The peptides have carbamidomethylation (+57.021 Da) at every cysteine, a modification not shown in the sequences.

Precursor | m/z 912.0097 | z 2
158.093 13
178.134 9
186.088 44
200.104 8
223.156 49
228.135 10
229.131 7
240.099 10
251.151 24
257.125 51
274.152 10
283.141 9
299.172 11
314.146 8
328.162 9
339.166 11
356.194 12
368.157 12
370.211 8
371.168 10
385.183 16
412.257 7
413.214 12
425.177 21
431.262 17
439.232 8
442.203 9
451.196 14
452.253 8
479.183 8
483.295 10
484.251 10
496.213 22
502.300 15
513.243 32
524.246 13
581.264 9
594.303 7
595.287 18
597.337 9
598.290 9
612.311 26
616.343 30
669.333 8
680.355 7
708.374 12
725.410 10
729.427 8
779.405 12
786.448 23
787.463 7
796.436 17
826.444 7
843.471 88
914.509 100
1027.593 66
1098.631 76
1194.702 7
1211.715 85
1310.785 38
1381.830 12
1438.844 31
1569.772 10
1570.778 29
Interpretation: NAAQGAVLAIAGGINANAVK
Match confidence: 99%
PTMs: none
Molecular formula: C78H135N25O25
Error: -0.7 ppm
Intensity explained: 76%
Bonds covered: 15 of 19
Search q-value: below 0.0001
Source protein: Elongation factor 3 (FUG_LOCUS416569, A0A2H3GMK4)
Location: 113-132
Species: Gibberella zeae
Ion assignments: 158.093 (a2), 186.088 (b2), 200.104 (int(AQ)), 228.135 (int(IN)), 229.131 (a3), 240.099 (b3-NH3), 257.125 (b3), 299.172 (int(INA)), 328.162 (int(AAQG)), 356.194 (int(QGAV)), 368.157 (b4-NH3), 371.168 (int(NANA)), 385.183 (b4), 413.214 (int(INAN)), 425.177 (b5-NH3), 431.262 (y4), 442.203 (b5), 496.213 (b6-NH3), 502.300 (y5), 513.243 (b6), 594.303 (b7-H2O), 595.287 (b7-NH3), 612.311 (b7), 616.343 (y6), 708.374 (b8-NH3), 729.427 (y7), 779.405 (b9-NH3), 786.448 (y8), 796.436 (b9), 826.444 (y9-NH3), 843.471 (y9), 914.509 (y10), 1027.593 (y11), 1098.631 (y12), 1211.715 (y13), 1310.785 (y14), 1381.830 (y15), 1438.844 (y16)

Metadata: The biological source of the sample is Fusarium graminearum. The sample was digested using trypsin. Instrument used: Q Exactive.